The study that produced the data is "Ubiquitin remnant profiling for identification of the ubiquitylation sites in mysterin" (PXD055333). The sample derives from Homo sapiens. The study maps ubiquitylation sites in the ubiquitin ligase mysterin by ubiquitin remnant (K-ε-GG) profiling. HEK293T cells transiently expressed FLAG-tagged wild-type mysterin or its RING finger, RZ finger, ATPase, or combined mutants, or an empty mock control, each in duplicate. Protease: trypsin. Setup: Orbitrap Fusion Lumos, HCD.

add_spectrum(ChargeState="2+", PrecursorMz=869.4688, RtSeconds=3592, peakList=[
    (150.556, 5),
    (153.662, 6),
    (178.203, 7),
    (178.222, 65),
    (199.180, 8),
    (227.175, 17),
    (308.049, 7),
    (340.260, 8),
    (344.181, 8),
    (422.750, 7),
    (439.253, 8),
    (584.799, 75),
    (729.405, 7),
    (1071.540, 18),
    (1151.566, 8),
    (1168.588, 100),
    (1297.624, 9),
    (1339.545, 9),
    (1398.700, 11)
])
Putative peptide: ILLTEPPMNPTK(+114.04)NR
Match probability: 90%
Theoretical neutral mass: 1736.9243 Da
Error: -0.7 ppm
Share of listed intensity explained: 70%
Backbone bonds with an ion: 6 of 13
Taxon: Homo sapiens
Stretches of unproven order: P7-N9, P10-R14
Ions assigned: y_5 at 729.41, y_8 at 1071.54, y_9 at 1168.59, y_9++ at 584.80, y_10 at 1297.62, y_11 at 1398.70, b_2 at 227.18, b_3 at 340.26, y_9-NH3 at 1151.57, a_2 at 199.18, int LTE at 344.18